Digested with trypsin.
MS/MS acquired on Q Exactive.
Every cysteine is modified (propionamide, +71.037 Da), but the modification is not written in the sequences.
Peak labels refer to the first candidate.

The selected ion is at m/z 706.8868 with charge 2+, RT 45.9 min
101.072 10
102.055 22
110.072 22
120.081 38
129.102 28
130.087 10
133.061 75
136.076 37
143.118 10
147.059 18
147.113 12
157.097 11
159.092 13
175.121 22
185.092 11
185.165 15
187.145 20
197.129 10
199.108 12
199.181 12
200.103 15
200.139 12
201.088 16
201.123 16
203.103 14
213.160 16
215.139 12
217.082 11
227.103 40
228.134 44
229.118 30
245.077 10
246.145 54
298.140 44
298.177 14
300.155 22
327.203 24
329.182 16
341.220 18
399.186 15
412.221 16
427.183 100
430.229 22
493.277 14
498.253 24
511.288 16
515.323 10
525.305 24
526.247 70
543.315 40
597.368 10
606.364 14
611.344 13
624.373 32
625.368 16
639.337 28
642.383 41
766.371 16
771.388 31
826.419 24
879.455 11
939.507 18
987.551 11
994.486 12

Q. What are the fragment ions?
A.
427.183  int PEAE
133.061  y(1)
246.145  y(2)
298.140  int PEA
228.134  y(2)-H2O
642.383  b(6)
543.315  b(5)
624.373  b(6)-H2O
771.388  y(7)
229.118  y(2)-NH3
639.337  int PEAEVL
327.203  y(3)-H2O
525.305  b(5)-H2O
102.055  imm. E
300.155  int AEV
430.229  b(4)
939.507  b(9)
341.220  int INL
412.221  b(4)-H2O
329.182  int TIN
298.177  b(3)-H2O
203.103  b(2)
185.092  b(2)-H2O
515.323  a(5)

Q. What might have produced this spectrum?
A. TTINLVPEAEVLN
Assignment confidence: confident, 99%